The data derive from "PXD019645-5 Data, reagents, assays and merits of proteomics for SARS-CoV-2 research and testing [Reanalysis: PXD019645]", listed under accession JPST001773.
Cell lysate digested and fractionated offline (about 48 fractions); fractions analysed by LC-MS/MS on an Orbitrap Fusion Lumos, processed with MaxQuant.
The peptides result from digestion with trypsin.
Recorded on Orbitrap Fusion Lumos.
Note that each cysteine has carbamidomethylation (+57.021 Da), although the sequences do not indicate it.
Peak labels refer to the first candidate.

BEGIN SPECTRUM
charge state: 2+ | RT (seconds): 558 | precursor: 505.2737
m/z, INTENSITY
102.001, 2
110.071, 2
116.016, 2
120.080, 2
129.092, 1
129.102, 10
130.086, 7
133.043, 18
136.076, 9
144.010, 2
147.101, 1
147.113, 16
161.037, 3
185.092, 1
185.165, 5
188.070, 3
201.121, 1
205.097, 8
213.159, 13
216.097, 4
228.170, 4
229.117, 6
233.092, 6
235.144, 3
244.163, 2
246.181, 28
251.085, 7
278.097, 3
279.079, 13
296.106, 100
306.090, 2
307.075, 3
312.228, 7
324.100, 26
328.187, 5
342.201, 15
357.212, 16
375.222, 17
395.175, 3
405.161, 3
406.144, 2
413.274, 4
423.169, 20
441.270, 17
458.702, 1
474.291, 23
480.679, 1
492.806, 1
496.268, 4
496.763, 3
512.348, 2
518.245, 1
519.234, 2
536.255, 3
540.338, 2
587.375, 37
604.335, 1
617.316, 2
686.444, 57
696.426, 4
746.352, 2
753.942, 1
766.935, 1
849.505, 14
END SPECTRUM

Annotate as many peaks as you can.
296.11 [a2]; 686.44 [y6]; 587.38 [y5]; 246.18 [y2]; 324.10 [b2]; 474.29 [y4]; 423.17 [b3]; 133.04 [a1]; 441.27 [VLVE internal]; 375.22 [y3]; 147.11 [y1]; 357.21 [y3-H2O]; 342.20 [LVE internal]; 849.51 [y7]; 213.16 [VL internal]; 129.10 [y1-H2O]; 136.08 [Y immonium]; 130.09 [y1-NH3]; 312.23 [VLV internal]; 229.12 [VE internal]; 185.17 [VL-CO internal]; 328.19 [VEV internal]; 228.17 [y2-H2O]; 496.27 [prec-H2O 2+]; 405.16 [b3-H2O]; 395.18 [a3]; 536.26 [b4]; 496.76 [prec-NH3 2+]; 617.32 [b5-H2O]; 306.09 [b2-H2O]; 746.35 [b6-H2O]; 201.12 [VE-CO internal]; 518.25 [b4-H2O]

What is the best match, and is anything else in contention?
CYVLVEVK (99%)

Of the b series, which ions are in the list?
b2, b3 and b4.